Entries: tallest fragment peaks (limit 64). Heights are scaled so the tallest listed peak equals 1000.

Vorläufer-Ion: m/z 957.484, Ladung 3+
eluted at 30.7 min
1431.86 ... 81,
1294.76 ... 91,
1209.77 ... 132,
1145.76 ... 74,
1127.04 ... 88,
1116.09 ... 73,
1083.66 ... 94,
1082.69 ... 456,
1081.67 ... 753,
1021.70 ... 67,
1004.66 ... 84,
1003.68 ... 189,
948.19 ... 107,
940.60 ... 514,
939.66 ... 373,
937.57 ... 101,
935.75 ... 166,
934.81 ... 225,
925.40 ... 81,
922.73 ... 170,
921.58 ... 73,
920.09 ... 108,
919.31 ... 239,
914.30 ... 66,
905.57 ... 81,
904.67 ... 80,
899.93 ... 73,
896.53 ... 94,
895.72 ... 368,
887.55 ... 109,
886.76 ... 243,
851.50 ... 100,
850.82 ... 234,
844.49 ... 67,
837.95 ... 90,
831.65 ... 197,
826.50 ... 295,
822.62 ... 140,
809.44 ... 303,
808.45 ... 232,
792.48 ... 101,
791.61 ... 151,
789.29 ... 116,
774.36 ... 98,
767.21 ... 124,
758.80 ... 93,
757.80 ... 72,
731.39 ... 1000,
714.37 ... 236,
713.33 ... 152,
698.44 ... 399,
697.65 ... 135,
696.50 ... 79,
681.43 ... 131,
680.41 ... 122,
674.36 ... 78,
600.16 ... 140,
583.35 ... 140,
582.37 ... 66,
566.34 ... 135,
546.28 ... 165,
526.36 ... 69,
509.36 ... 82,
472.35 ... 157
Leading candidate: DVFKERLDYQHTEKPEELVMHAR (90%)
Formula: C126H196N36O39S
Bonds covered: 8 of 22
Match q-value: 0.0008
Protein's organism: Bacillus subtilis
Neutral mass: 2869.430 Da
Peak assignments:
526.36,y13^3
757.80,b12-H2O^2
767.21,b12^2
789.29,y13^2
822.62,b13-H2O^2
831.65,b13^2
895.72,b14^2
919.31,y22^3
1003.68,b8
1004.66,b8 M+1
1081.67,y9
1082.69,y9 M+1
1127.04,y18^2
1209.77,y10
1294.76,b10
1431.86,b11

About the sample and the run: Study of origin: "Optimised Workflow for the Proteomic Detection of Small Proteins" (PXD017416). The sample was prepared from Bacillus subtilis subsp. subtilis str. 168. Sample conditions: strain: 168 trp+; material: cells (intracellular proteins); extract: Arg-C digest; method: LTQ Orbitrap Elite, CID. Peptide fragmentation: CID. Fragment m/z values are accurate only to about 0.5.